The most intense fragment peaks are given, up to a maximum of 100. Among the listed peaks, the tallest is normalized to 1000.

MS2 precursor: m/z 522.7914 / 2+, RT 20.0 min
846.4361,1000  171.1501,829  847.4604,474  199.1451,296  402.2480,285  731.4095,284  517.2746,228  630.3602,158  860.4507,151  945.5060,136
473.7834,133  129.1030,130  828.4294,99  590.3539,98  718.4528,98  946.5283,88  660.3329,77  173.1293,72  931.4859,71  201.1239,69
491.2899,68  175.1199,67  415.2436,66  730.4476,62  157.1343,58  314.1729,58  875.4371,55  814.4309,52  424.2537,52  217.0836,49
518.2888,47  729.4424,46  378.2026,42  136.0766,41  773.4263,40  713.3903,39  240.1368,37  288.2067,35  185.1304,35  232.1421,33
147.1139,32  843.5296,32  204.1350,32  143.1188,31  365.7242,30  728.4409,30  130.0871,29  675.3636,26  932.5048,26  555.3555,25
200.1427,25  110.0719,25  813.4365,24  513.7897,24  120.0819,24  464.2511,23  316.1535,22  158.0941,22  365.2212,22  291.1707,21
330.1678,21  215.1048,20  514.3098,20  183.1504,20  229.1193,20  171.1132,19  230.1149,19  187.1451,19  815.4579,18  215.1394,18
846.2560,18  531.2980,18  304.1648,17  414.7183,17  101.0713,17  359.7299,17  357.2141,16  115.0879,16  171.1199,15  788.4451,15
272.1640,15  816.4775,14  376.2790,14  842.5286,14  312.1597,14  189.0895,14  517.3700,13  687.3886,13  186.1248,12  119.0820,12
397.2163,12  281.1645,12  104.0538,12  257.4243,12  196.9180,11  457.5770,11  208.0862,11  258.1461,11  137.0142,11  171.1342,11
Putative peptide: VVDTLDGLGR
Conf.: very high
Modified residues: none | Chemical formula: C44H77N13O16 | Mass error: +6.8 ppm | Matched intensity: 57% | Protein: 4-hydroxy-3-methylbut-2-enyl diphosphate reductase (ispH, A0A8S0WGN4) | Organism: Acididesulfobacillus acetoxydans | Residues whose order the peaks leave open: G7-L8
Peak labels:
143.1188	int. GL-CO
158.0941	y1-NH3+
171.1132	int. GL
171.1501	a2+
175.1199	y1+
187.1451	int. TL-CO
189.0895	int. DT-CO
199.1451	b2+
201.1239	int. LD-CO
215.1048	int. VD
215.1394	int. TL
217.0836	int. DT
229.1193	int. LD
232.1421	y2+
312.1597	int. DTL-H2O
314.1729	b3+
316.1535	int. VDT
330.1678	int. DTL
402.2480	y4+
414.7183	y8-H2O++
464.2511	y9-H2O++
513.7897	prec-H2O++
517.2746	y5+
630.3602	y6+
731.4095	y7+
813.4365	b8+
828.4294	y8-H2O+
846.4361	y8+
945.5060	y9+

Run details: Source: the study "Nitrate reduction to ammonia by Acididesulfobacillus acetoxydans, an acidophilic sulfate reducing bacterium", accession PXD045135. The sample material stems from Acididesulfobacillus acetoxydans. Enzyme: trypsin. The mass spectrometer used was Orbitrap Exploris 480, with HCD as the fragmentation method.